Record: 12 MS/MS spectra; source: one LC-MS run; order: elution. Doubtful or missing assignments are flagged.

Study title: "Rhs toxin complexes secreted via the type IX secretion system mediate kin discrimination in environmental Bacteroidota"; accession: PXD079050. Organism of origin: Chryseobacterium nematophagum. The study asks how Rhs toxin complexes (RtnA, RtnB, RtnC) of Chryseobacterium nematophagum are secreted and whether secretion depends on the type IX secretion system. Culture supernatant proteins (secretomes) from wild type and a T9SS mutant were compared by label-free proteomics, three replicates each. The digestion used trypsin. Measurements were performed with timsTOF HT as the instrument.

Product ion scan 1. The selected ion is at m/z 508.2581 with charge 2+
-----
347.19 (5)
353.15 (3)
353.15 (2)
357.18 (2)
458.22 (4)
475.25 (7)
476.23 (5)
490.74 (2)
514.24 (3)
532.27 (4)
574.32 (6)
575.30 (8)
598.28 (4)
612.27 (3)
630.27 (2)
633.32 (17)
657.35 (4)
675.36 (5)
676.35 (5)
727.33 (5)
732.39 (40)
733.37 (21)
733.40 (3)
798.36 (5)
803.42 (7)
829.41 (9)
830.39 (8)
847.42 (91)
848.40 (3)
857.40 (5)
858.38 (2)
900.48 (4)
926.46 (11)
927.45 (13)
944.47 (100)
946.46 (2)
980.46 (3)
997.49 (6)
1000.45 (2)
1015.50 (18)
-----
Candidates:
1. APN(deam)GTVQEAK 0.65
2. APNGTVQ(deam)EAK 0.30
Matched peaks (first sequence):
ion	m/z
y9	944.47
y8	847.42
y7	732.39
precursor	1015.50
y9-NH3	927.45
y9-H2O	926.46
y8-H2O	829.41
y8-NH3	830.39
y4	475.25
y5	574.32
b8	798.36
y3	347.19
y6	675.36
y4-NH3	458.22
int. PN(deam)GTVQ	598.28
y6-H2O	657.35

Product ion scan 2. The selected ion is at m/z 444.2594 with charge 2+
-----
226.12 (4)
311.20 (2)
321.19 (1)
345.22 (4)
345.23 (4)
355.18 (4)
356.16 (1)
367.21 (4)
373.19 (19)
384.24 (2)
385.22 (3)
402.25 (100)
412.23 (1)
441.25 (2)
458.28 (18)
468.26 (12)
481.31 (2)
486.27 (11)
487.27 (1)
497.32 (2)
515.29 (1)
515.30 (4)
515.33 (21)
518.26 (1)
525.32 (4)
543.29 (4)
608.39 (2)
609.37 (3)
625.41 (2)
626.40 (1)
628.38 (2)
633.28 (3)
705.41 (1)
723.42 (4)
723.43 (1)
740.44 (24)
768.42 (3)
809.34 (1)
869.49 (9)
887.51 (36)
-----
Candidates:
1. FD(-h2o)KLGLGR 0.80
Matched peaks:
ion	m/z
y4	402.25
precursor	887.51
y7	740.44
y5	515.33
b3	373.19
a4	458.28
b4-H2O	468.26
b4	486.27
y7-NH3	723.42
b5	543.29
b3-H2O	355.18
int. D(-h2o)K	226.12
y3	345.23
y4-NH3	385.22
y4-H2O	384.24
b3-NH3	356.16
y6-NH3	626.40

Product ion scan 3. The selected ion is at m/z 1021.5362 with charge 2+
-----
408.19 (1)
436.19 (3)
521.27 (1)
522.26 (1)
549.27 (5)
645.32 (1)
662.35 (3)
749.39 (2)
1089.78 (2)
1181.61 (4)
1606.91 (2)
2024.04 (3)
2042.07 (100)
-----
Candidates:
1. TGNYIISIETEKQ(deam)TTSKK 0.45
Matched peaks:
ion	m/z
precursor	2042.07
b5	549.27
b6	662.35
b4	436.19
b7	749.39
y14	1606.91
b6-NH3	645.32
a4	408.19
a5	521.27

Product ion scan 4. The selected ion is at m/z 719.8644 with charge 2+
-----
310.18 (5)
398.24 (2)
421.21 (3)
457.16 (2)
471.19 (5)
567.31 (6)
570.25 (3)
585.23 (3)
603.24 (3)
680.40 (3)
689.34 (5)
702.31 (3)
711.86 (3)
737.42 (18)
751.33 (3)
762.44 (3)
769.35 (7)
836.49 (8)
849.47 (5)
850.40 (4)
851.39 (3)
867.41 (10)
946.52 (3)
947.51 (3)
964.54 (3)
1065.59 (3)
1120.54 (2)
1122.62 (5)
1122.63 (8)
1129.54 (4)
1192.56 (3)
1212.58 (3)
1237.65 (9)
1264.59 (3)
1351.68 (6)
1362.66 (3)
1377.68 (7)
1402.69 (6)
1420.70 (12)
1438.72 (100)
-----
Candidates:
1. SNDGTQVGLKEYK 0.99
Matched peaks:
ion	m/z
precursor	1438.72
y6	737.42
y11	1237.65
y7	836.49
y4	567.31
y12	1351.68
y10	1122.62
y2	310.18
b11	1129.54
y9	1065.59
y8	964.54
b6	603.24
b6-H2O	585.23
y8-NH3	947.51
y5	680.40
y3-H2O	421.21
b7	702.31
int. QVGL	398.24
b5-H2O	457.16

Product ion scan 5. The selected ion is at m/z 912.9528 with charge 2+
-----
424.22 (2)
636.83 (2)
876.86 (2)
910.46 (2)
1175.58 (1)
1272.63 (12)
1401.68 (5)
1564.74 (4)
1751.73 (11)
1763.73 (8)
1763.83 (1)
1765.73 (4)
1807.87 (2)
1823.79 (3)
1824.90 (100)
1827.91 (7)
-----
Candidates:
1. FIYEPHQYSEKIDR 0.90
Matched peaks:
ion	m/z
precursor	1824.90
y10	1272.63
y11	1401.68
y12	1564.74
b3	424.22
y7	910.46
y9	1175.58

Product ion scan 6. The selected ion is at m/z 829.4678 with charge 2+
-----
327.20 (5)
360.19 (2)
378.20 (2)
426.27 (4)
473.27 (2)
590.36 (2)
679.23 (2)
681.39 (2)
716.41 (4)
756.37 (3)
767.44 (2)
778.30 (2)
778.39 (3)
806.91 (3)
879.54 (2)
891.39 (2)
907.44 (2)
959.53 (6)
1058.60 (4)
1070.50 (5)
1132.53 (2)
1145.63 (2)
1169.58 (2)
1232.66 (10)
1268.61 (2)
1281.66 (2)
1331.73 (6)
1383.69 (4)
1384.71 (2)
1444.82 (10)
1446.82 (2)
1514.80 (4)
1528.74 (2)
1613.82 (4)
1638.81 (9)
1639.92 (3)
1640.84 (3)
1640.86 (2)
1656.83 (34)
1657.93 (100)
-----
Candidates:
1. NVLVSSVGSVGGGRIQ(deam)K 0.55
2. NVLVSSVGSVGGGR(cit)IQK 0.15
Matched peaks (first sequence):
ion	m/z
precursor	1657.93
y15	1444.82
y13	1232.66
y10	959.53
y14	1331.73
b3	327.20
y11	1058.60
b4	426.27
y7	716.41
b7-H2O	681.39
y12	1145.63

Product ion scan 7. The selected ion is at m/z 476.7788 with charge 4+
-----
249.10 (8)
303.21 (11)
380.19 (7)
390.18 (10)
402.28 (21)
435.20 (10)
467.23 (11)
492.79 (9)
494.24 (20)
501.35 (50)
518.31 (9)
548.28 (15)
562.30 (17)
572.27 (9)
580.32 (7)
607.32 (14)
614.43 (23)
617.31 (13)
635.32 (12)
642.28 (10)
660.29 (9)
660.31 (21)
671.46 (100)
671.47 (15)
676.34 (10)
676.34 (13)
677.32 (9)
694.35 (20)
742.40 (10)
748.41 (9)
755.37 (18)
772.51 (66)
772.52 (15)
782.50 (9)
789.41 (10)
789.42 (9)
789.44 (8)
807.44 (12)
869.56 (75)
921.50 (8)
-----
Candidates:
1. N(deam)IQHISIIDPTGIVVKR 0.45
2. NIQ(deam)HISIIDPTGIVVKR 0.40
3. N(deam)IQHLSIIDPTGIVVKR 0.10
Matched peaks (first sequence):
ion	m/z
y6	671.46
y8	869.56
y7	772.51
y4	501.35
y5	614.43
y3	402.28
b6	694.35
b4	494.24
b5	607.32
b6-H2O	676.34
b7	807.44
y2	303.21
b7-H2O	789.42
b6-NH3	677.32

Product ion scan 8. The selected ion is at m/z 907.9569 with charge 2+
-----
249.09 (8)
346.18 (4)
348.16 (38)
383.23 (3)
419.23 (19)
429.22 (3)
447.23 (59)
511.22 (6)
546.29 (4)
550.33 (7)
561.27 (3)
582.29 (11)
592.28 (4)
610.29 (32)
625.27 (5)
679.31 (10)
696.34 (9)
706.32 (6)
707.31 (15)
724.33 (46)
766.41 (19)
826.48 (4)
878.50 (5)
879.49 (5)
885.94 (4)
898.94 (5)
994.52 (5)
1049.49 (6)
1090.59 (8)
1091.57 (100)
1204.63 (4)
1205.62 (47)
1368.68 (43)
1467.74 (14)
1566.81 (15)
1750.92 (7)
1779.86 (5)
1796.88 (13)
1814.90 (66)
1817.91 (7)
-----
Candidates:
1. TM(ox)VVYNPDITN(deam)YIVR 0.95
Matched peaks:
ion	m/z
y9	1091.57
precursor	1814.90
b4	447.23
y10	1205.62
b6	724.33
y11	1368.68
b3	348.16
b5	610.29
y6	766.41
a4	419.23
y13	1566.81
b6-NH3	707.31
y12	1467.74
a5	582.29
a6	696.34
b2	249.09
y4	550.33
b6-H2O	706.32
b9	1049.49
precursor-H2O²⁺	898.94
y8	994.52
y7	879.49
b5-H2O	592.28
y9²⁺	546.29
int. M(ox)VV	346.18
b4-H2O	429.22
b4-CH4SO	383.23

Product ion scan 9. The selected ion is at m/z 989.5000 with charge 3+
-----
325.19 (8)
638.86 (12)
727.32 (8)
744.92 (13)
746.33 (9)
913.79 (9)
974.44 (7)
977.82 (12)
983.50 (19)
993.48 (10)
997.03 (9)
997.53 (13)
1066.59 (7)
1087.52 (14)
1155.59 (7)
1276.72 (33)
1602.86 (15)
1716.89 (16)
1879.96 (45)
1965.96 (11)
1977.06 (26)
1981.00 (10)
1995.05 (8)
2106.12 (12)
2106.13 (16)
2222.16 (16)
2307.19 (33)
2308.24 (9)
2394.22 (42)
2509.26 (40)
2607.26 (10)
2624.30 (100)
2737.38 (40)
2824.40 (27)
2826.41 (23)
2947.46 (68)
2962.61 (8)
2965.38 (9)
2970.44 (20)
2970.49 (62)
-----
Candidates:
1. AASIDNSSDLIYNNPN(deam)PISLNFTAASKK 0.85
Matched peaks:
ion	m/z
y24	2624.30
y17	1879.96
y23	2509.26
y25	2737.38
y12	1276.72
y26	2824.40
precursor-H2O³⁺	983.50
y16	1716.89
y15	1602.86
b11	1087.52
y18²⁺ isotope	997.53
y14²⁺	744.92
y12²⁺	638.86
y19	2106.12
y24-NH3	2607.26
b8	746.33
y18²⁺	997.03
b4-H2O	325.19
y10	1066.59
b10	974.44

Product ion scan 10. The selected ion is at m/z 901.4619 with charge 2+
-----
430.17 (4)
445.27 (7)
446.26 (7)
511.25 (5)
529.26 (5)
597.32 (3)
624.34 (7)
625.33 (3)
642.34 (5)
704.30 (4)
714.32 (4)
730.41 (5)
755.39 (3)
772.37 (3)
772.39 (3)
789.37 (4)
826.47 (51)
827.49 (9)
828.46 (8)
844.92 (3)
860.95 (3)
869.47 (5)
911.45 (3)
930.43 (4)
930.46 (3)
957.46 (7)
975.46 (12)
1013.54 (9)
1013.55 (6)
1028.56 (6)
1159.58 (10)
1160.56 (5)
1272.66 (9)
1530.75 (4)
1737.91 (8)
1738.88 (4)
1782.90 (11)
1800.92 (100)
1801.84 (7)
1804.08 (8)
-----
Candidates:
1. LGTGAELM(ox)WPGNIIQ(deam)GK 0.50
2. LGTGAELM(ox)WPGN(deam)IIQGK 0.35
3. LGTGAELM(ox)WPGNIIQGK via the M+1 peak 0.05
Matched peaks (first sequence):
ion	m/z
b9	975.46
y9	1013.54
b7-H2O	624.34
b9-H2O	957.46
y4	446.26
b6-H2O	511.25
b6	529.26
y10	1160.56
y7	730.41
b7	642.34
y14	1530.75
b8	789.37
y16²⁺	844.92

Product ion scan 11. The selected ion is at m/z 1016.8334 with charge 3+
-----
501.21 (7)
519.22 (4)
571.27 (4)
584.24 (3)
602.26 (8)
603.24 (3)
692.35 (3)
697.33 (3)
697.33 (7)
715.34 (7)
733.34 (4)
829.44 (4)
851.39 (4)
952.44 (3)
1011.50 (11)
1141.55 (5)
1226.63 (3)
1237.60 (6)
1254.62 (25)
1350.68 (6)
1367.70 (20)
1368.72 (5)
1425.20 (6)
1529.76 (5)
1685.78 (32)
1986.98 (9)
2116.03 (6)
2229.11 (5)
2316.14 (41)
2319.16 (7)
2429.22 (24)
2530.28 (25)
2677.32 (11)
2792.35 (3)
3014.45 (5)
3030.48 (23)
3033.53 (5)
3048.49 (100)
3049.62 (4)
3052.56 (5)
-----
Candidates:
1. EAGNFTISLEGTEGLFSN(-nh3)GQAIYLYDKK 0.25
2. EAGNFTISLEGTEGLFSNGQ(-nh3)AIYLYDKK 0.10
Matched peaks (first sequence):
ion	m/z
precursor	3048.49
y21	2316.14
y23	2530.28
y22	2429.22
y24	2677.32
y18	1986.98
b6-H2O	602.26
b5-H2O	501.21
b7-H2O	715.34
y19	2116.03
y20	2229.11
y13	1529.76
b5	519.22
b7	733.34
y6	829.44
b6-NH3	603.24

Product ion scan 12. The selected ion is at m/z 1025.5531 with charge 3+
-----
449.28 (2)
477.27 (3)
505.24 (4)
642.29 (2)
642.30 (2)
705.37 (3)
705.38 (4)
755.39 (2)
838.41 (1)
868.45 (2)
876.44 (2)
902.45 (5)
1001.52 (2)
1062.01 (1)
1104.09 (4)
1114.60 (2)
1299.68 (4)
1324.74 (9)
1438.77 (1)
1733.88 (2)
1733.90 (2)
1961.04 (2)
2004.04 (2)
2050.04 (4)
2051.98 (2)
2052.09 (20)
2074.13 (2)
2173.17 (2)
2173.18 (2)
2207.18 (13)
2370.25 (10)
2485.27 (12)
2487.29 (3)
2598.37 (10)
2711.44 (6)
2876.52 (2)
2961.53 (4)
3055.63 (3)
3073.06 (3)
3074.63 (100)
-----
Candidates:
1. ISYILDYPQ(deam)NIKSDVPLIVFLHGSGER 0.55
2. ISYILDYPQN(deam)IKSDVPLIVFLHGSGER 0.35
Matched peaks (first sequence):
ion	m/z
precursor	3074.63
y20	2207.18
y22	2485.27
y21	2370.25
y23	2598.37
y12	1324.74
y24	2711.44
y8	902.45
b6	705.38
y26	2961.53
y20²⁺	1104.09
y5	505.24
y23²⁺	1299.68
b4	477.27
b15-NH3	1733.88
y6	642.29
y9	1001.52
b7	868.45
b18	2074.13
y7	755.39
b17	1961.04
y10	1114.60
b19	2173.18